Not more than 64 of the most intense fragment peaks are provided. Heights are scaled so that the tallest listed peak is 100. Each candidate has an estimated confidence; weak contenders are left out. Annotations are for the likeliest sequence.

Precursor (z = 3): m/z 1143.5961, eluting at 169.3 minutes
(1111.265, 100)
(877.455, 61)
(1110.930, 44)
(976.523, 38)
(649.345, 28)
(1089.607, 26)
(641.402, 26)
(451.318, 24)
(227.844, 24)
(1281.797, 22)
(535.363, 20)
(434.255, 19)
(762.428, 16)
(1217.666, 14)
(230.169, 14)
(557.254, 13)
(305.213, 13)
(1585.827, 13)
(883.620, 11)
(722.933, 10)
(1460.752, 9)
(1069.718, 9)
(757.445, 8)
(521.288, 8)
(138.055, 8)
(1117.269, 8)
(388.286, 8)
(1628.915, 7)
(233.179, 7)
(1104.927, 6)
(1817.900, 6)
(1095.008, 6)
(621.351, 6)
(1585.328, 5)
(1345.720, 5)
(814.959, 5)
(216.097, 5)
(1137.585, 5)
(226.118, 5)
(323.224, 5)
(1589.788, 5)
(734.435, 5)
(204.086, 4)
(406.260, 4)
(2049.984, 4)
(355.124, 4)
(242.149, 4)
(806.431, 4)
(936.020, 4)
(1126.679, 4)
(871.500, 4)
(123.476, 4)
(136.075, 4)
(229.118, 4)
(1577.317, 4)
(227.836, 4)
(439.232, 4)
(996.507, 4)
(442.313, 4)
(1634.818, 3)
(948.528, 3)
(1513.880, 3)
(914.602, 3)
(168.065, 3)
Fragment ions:
  136.08 imm(Y)
  216.10 int(SQ)
  229.12 int(ID)
  242.15 int(QI)
  305.21 tag ion
  406.26 a1
  434.26 b1
  442.31 y2(2+)
  451.32 y1
  521.29 b2
  535.36 y4(2+)
  621.35 a3
  641.40 y6(2+)
  649.35 b3
  722.93 y7(2+)
  734.44 a4
  757.45 y8-H3PO4(2+)
  762.43 b4
  806.43 y8(2+)
  814.96 y9-H3PO4(2+)
  871.50 y10-H3PO4(2+)
  877.46 b5
  883.62 y2
  936.02 y11-H3PO4(2+)
  948.53 a6
  976.52 b6
  1069.72 y4
  1089.61 b7
  1110.93 precursor-H3PO4(3+)
  1111.27 precursor-H3PO4(3+) iso1
  1137.59 precursor-H2O(3+)
  1217.67 b8
  1281.80 y6
  1345.72 b9
  1460.75 b10
  1513.88 y8-H3PO4
  1589.79 b11
  1628.92 y9-H3PO4
  1817.90 b13
  2049.98 b15-H3PO4
ID: (tmtpro)-ESQIDVLQQDELDS(ph)YPDSVK(tmtpro)K(tmtpro)
Assignment confidence: 0.99
PTMs: a TMTpro tag on the N-terminus, phosphorylation on S14, a TMTpro tag on K20 and a TMTpro tag on K21
Elemental formula: C128[13C]21H242N29[15N]6O53P
Matched intensity: 79%
Source protein: Nectin-3 (NECTIN3, Q9NQS3)
Protein's organism: Homo sapiens
Precursor neutral mass: 3427.766 Da
Residues the ladder does not order: L12-D13, P16-D17, S18-V19

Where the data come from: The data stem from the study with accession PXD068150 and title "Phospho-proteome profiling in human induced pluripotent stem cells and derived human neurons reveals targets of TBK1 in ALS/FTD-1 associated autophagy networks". Derived from Homo sapiens. Protein digestion was performed with trypsin. Fragmentation by HCD.